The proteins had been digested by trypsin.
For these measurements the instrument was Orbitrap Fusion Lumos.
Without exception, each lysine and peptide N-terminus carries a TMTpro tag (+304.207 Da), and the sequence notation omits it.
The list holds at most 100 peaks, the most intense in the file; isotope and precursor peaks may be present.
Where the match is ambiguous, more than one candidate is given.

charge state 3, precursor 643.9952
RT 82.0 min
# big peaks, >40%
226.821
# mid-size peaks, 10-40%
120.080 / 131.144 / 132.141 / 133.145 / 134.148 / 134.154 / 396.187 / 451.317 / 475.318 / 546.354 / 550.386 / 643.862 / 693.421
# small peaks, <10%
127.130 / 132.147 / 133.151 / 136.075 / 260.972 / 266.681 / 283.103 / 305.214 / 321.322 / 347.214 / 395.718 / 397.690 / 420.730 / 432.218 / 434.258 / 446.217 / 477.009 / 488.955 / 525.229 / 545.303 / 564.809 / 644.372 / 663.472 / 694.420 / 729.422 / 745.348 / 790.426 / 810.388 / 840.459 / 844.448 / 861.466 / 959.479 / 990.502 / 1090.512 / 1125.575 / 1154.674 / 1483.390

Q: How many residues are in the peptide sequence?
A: Its length is 15 residues.

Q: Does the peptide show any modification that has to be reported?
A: Yes (oxidation on M5).

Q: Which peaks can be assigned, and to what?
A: 120.08 -> imm(F) | 127.13 -> reporter ion | 131.14 -> reporter ion | 132.14 -> reporter ion | 132.15 -> reporter ion | 133.15 -> reporter ion | 133.15 -> reporter ion | 134.15 -> reporter ion | 134.15 -> reporter ion | 305.21 -> cleaved tag | 432.22 -> y4 | 475.32 -> b2 | 545.30 -> y5 | 546.35 -> b3 | 693.42 -> b4 | 694.42 -> b4 M+1 | 729.42 -> y7 | 840.46 -> b5 | 844.45 -> y8 | 959.48 -> y9 | 1090.51 -> y10

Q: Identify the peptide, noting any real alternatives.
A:
1) AVAFM(+15.99)MDDALLAGER: 99%

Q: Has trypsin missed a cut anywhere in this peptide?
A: Count: 0.

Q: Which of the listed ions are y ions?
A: y4, y5, y7, y8, y9 and y10.